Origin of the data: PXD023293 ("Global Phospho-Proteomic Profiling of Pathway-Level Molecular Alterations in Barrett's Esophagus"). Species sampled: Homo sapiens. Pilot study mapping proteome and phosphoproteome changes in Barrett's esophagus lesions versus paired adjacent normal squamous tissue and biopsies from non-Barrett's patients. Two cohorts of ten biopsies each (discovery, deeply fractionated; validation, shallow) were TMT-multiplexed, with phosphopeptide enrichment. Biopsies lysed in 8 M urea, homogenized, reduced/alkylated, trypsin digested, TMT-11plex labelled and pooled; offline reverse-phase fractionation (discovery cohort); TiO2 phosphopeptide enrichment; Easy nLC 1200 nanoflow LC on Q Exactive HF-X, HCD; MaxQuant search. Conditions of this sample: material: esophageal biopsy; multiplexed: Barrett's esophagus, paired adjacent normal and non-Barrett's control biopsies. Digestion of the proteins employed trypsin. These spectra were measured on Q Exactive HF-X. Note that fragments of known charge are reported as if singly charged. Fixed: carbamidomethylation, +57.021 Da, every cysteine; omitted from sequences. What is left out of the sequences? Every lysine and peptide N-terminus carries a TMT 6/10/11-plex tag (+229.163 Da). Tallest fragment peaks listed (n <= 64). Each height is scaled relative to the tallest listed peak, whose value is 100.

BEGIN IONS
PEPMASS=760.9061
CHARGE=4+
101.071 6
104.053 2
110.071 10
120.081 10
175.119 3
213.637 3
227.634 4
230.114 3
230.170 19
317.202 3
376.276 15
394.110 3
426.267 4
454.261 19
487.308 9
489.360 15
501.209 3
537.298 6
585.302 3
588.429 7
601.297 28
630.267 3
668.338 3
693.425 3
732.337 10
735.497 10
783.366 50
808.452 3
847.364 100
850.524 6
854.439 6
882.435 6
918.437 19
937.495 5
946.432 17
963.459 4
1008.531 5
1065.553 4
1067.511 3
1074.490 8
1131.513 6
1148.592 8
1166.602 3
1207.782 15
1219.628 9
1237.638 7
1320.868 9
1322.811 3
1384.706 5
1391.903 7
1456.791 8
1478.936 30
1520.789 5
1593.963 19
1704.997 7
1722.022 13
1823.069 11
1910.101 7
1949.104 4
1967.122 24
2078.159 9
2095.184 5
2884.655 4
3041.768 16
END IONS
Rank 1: SHM[+15.9949]MDVQGSTQDSAIKDFVLK
Chance of being right: 75%
Close rivals: SHMM[+15.9949]DVQGSTQDSAIKDFVLK (25%)
Source protein: Protein disulfide-isomerase A4 (PDIA4, P13667)
Residues: 371-391
Neutral mass: 3039.595 Da
Assigned peaks under the best match:
- y1+, 376.276
- y2+, 489.360
- y3+, 588.429
- y4+, 735.497
- y5+, 850.524
- y6+, 1207.782
- y7+, 1320.868
- y8+, 1391.903
- y9+, 1478.936
- y10+, 1593.963
- y11+, 1722.022
- y12+, 1823.069
- y13+, 1910.101
- y14+, 1967.122
- y15+, 2095.184
- b1+, 317.202
- b2+, 454.261
- b2++, 227.634
- b3+, 601.297
- b4+, 732.337
- b5+, 847.364
- b6+, 946.432
- b7+, 1074.490
- b8+, 1131.513
- y11-NH3+, 1704.997
- y14-H2O+, 1949.104
- y15-NH3+, 2078.159
- b3-CH4SO+, 537.298
- b4-CH4SO+, 668.338
- b5-CH4SO+, 783.366
- b6-CH4SO+, 882.435
- b8-CH4SO+, 1067.511
- a2+, 426.267
- a6+, 918.437
- int. TQ, 230.114
- int. M[+15.9949]MD, 394.110
- Q immonium, 101.071
- M immonium, 104.053
- H immonium, 110.071
- F immonium, 120.081
- whole tag, 230.170